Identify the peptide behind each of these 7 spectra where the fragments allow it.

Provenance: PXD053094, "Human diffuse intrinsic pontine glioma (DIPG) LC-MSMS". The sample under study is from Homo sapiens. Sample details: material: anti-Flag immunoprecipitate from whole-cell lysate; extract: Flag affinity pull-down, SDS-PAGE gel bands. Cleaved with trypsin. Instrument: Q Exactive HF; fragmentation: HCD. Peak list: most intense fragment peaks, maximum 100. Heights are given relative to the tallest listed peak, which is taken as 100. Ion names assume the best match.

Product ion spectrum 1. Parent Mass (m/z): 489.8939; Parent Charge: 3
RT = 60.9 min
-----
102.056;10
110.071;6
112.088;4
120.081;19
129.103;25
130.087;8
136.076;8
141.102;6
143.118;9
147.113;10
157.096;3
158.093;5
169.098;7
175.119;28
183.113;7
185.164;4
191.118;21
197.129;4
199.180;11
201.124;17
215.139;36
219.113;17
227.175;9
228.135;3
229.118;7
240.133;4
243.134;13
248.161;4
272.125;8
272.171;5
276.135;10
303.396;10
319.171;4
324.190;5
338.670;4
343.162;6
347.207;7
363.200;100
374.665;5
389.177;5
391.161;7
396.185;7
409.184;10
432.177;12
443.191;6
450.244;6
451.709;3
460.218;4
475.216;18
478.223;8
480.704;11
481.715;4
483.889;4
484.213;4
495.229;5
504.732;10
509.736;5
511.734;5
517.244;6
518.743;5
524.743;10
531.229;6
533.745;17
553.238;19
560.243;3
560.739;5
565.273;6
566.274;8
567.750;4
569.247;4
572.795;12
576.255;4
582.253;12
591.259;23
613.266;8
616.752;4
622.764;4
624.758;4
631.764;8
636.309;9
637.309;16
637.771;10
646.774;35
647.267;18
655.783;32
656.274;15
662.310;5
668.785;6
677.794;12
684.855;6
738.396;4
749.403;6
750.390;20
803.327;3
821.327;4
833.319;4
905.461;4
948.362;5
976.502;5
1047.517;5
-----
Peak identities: none made
Suggested sequence: not identified

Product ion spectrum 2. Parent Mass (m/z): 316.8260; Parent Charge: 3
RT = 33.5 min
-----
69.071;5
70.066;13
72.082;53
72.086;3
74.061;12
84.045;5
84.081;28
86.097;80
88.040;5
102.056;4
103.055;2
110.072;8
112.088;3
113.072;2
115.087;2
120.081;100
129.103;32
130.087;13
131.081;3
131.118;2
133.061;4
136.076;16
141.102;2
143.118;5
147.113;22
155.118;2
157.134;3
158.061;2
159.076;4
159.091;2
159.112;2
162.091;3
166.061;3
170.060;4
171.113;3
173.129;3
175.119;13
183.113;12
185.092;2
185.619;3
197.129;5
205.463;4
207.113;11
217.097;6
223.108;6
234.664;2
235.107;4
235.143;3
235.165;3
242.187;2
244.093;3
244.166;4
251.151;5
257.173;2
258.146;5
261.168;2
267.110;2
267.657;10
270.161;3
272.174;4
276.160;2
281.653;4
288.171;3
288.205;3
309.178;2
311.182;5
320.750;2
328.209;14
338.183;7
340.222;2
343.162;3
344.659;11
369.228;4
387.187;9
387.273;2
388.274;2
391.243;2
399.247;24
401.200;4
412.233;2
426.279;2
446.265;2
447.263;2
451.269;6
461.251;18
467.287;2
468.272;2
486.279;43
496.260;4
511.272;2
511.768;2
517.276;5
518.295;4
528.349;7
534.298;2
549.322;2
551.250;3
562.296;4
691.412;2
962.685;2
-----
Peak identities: 147.113 y1 +K; 74.061 y1++; 276.160 y2 +E; 551.250 y4 +C[Propionamide]T; 344.659 y5++ +H; 401.200 y6++ +L; 129.103 y1-H2O; 130.087 y1-NH3; 258.146 y2-H2O; 84.045 immonium E-H2O; 84.081 immonium K-NH3; 86.097 immonium L/I; 102.056 immonium E; 110.072 immonium H; 120.081 immonium F
Suggested sequence: FLHC[Propionamide]TEK (prob. 70%)

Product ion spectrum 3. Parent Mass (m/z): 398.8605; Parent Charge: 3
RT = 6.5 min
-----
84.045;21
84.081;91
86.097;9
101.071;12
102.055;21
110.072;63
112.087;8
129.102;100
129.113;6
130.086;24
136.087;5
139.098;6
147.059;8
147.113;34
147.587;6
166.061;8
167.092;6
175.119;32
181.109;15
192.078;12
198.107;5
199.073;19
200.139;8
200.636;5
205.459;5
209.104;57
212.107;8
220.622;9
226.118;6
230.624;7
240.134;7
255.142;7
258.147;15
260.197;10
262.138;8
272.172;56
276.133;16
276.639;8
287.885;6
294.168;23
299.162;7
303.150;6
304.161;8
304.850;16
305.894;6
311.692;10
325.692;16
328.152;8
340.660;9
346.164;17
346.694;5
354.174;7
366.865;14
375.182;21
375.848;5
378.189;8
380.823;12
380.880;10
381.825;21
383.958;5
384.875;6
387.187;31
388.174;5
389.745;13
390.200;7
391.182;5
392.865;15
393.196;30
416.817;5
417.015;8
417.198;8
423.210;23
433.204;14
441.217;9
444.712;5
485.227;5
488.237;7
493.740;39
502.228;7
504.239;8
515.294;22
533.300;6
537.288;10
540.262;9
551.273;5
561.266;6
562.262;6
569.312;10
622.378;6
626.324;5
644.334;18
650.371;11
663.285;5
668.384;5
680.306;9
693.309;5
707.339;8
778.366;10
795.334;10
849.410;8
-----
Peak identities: 147.113 y1 +K; 533.300 y4 +KEE; 707.339 y5 +C[Propionamide]; 354.174 y5++; 778.366 y6 +A; 849.410 y7 +A; 493.740 y8++ +H; 562.262 y9++ +H; 375.182 y9+++; 209.104 b2 +AH; 346.164 b3 +H; 417.198 b4 +A; 488.237 b5 +A; 129.102 y1-H2O; 130.086 y1-NH3; 258.147 y2-H2O; 387.187 y3-H2O; 388.174 y3-NH3; 485.227 y8-NH3++; 328.152 b3-H2O; 181.109 a2; 84.045 immonium E-H2O; 84.081 immonium K-NH3; 102.055 immonium E; 110.072 immonium H
Suggested sequence: AHHAAC[Propionamide]KEEK (prob. 90%)
Modified residues: propionamide on C6
Elemental formula: C49H79N17O16S
Theoretical neutral mass: 1193.5611 Da
Error: -1.2 ppm
Cleavages seen: 7 of 9

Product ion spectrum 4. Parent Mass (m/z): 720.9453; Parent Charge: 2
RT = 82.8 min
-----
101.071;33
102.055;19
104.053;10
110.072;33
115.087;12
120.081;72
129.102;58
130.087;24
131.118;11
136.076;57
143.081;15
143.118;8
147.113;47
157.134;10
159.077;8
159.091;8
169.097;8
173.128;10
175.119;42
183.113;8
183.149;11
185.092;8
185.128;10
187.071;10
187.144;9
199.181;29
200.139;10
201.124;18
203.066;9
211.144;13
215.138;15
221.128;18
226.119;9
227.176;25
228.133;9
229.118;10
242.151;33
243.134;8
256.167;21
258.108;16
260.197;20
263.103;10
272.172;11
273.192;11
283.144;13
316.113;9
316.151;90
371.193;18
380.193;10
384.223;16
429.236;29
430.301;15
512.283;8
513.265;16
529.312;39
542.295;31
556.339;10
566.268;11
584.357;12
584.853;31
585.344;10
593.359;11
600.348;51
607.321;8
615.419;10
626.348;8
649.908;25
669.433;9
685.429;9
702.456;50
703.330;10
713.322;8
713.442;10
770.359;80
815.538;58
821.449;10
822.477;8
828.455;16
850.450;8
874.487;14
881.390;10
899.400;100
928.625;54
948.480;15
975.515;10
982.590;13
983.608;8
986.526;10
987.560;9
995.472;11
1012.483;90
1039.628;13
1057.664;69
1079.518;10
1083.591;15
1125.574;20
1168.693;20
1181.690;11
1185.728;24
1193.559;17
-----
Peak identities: 147.113 y1 +K; 260.197 y2 +I; 430.301 y4 +GL; 615.419 y5 +K[Carbamidomethyl]; 702.456 y6 +S; 815.538 y7 +L; 928.625 y8 +L; 1057.664 y9 +E; 1185.728 y10 +Q; 593.359 y10++; 649.908 y11++ +L; 685.429 y12++ +A; 143.081 b2 +AA; 256.167 b3 +L; 384.223 b4 +Q; 513.265 b5 +E; 626.348 b6 +L; 1181.690 b11; 129.102 y1-H2O; 130.087 y1-NH3; 1168.693 y10-NH3; 584.357 y10-H2O++; 584.853 y10-NH3++; 115.087 a2; 371.193 internal LQE; 101.071 immonium Q; 102.055 immonium E
Suggested sequence: AALQELLSK[Carbamidomethyl]GLIK (prob. 75%)

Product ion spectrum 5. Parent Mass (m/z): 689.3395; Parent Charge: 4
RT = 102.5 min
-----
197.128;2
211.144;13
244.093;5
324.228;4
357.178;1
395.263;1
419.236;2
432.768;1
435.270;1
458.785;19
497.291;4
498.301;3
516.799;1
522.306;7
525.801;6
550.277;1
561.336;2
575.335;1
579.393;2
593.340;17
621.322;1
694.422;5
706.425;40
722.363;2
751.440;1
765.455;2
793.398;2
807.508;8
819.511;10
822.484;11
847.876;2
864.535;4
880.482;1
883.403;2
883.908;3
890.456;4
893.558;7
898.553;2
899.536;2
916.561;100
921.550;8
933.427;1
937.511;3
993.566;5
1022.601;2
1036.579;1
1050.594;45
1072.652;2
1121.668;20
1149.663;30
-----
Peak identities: 419.236 y3 +PFR; 550.277 y4 +M; 621.322 y5 +A; 722.363 y6 +T; 793.398 y7 +A; 890.456 y8 +P; 847.876 b15++; 883.403 b16++ +A; 883.908 b16++ M+1
Suggested sequence: HSQDLAFLSMLNDIAAVPATAMPFR with a potassium ion in place of a proton (+37.956 Da); the site is not settled (prob. 40%)

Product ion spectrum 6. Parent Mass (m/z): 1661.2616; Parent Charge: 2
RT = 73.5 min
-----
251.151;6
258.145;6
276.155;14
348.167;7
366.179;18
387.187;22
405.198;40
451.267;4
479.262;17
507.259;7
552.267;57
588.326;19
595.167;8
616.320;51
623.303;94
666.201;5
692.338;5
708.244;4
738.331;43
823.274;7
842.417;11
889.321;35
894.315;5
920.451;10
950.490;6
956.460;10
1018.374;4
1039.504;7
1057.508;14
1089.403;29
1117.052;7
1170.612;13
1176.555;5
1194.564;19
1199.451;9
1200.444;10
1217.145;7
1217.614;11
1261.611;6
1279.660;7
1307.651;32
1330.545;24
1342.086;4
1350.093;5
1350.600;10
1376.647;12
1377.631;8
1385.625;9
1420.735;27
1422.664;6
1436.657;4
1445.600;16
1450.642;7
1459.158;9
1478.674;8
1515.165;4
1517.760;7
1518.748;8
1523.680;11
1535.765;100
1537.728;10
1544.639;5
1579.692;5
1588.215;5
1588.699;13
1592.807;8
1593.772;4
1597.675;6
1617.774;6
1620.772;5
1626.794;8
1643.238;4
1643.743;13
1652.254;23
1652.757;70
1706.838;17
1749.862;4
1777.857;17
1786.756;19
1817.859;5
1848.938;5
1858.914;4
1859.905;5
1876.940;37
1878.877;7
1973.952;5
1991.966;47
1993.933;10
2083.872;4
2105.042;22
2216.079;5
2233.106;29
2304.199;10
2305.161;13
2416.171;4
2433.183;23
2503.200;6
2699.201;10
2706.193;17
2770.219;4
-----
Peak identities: 276.155 y2 +EK; 405.198 y3 +E; 552.267 y4 +F; 623.303 y5 +A; 738.331 y6 +D; 889.321 y7 +C[Trioxidation]; 1018.374 y8 +E; 1089.403 y9 +A; 1330.545 y11 +LQ; 1544.639 y13 +VD; 1786.756 y16 +GNA; 2706.193 y24; 1478.674 y26++ +IH; 251.151 b2 +HI; 366.179 b3 +D; 479.262 b4 +I; 616.320 b5 +H; 842.417 b7 +PE; 956.460 b8 +N; 1057.508 b9 +T; 1194.564 b10 +H; 1307.651 b11 +I; 1420.735 b12 +L; 1535.765 b13 +D; 1706.838 b15 +GN; 1777.857 b16 +A; 1876.940 b17 +V; 1991.966 b18 +D; 2105.042 b19 +L; 2233.106 b20 +Q; 1117.052 b20++; 2433.183 b22 +AE; 2699.201 b24 +C[Trioxidation]D; 1350.093 b24++; 2770.219 b25 +A; 1385.625 b25++; 1459.158 b26++ +F; 1523.680 b27++ +E; 1588.215 b28++ +E; 258.145 y2-H2O; 387.187 y3-H2O; 1199.451 y10-H2O; 1200.444 y10-NH3; 1597.675 y14-H2O; 348.167 b3-H2O; 1039.504 b9-H2O; 1176.555 b10-H2O; 1517.760 b13-H2O; 1518.748 b13-NH3; 1858.914 b17-H2O; 1859.905 b17-NH3; 1973.952 b18-H2O; 2216.079 b20-NH3; 2416.171 b22-NH3; 1450.642 b26-NH3++; 1515.165 b27-NH3++; 1579.692 b28-NH3++; 451.267 a4; 588.326 a5; 1279.660 a11; 1749.862 a16; 1848.938 a17; 1652.254 prec-H2O++; 1652.757 prec-NH3++; 692.338 internal PENTHI; 1350.600 b24++ M+1
Suggested sequence: HIDIHPENTHILDGNAVDLQAEC[Trioxidation]DAFEEK (prob. 90%)
Modified residues: trioxidation on C23
Elemental formula: C140H213N39O53S
Theoretical neutral mass: 3320.4892 Da
Error: +5.9 ppm
Cleavages seen: 25 of 28

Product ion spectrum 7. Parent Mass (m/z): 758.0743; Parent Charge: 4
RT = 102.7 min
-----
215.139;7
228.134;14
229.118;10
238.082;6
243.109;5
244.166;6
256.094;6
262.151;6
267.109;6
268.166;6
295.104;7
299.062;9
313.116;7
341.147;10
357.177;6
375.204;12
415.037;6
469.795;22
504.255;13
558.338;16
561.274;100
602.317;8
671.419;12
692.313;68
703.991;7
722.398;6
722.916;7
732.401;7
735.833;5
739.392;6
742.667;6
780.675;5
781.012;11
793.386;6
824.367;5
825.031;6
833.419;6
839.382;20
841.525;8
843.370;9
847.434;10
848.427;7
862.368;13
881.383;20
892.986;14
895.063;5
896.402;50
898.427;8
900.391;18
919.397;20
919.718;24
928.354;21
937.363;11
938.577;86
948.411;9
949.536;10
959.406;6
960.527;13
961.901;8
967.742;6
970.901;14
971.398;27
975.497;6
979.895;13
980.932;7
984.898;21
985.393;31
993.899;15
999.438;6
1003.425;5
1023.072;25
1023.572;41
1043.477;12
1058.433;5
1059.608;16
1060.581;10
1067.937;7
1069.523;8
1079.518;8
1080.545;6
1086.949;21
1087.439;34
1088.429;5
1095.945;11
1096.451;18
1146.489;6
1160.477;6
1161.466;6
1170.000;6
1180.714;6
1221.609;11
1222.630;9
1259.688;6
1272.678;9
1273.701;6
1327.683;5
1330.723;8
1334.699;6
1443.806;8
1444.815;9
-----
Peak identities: none made
Suggested sequence: no confident match